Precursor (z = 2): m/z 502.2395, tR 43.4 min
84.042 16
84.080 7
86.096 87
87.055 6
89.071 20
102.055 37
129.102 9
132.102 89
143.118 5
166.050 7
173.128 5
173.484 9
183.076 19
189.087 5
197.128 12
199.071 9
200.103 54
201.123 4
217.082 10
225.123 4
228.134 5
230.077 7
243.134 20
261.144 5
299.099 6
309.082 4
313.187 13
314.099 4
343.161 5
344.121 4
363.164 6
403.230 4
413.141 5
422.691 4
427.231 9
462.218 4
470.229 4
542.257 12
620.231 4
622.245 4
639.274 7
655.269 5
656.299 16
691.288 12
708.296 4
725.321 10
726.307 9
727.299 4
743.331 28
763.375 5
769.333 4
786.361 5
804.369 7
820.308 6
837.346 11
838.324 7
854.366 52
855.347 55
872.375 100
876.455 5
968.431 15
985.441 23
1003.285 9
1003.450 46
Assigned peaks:
y1 +L 132.102
y2 +E 261.144
y4 +NS 462.218
y6 +ND 691.288
y7 +I 804.369
b2 +AQ 200.103
b3 +I 313.187
b4 +N 427.231
b5 +D 542.257
b6 +N 656.299
b7 +S 743.331
b8 +E 872.375
y2-H2O 243.134
y7-H2O 786.361
b2-NH3 183.076
b6-NH3 639.274
b7-H2O 725.321
b7-NH3 726.307
b8-H2O 854.366
b8-NH3 855.347
int SE-CO 189.087
int SE-H2O 199.071
int SE 217.082
int IN 228.134
int ND 230.077
int IND 343.161
int NDN 344.121
Imm-L/I 86.096
Imm-N 87.055
Imm-E 102.055
Likeliest peptide: AQINDNSEL - 99%
Elemental formula: C40H66N12O18
Share of listed intensity explained: 71%
Cleavages seen: 7 of 8
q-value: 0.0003
Species: Homo sapiens
Order not fixed by the main ion series: A1-Q2

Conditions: The origin of the sample is Homo sapiens. Conditions of this sample: run type: fraction series; strain: SK-N-MC expressing HLA-A*02:01; material: cells; health: Ewing sarcoma; treatment: untreated; extract: HLA class I peptides (bb7.2 immunoprecipitation); fraction: 1. No protease was added before measurement. Instrument | Orbitrap Fusion.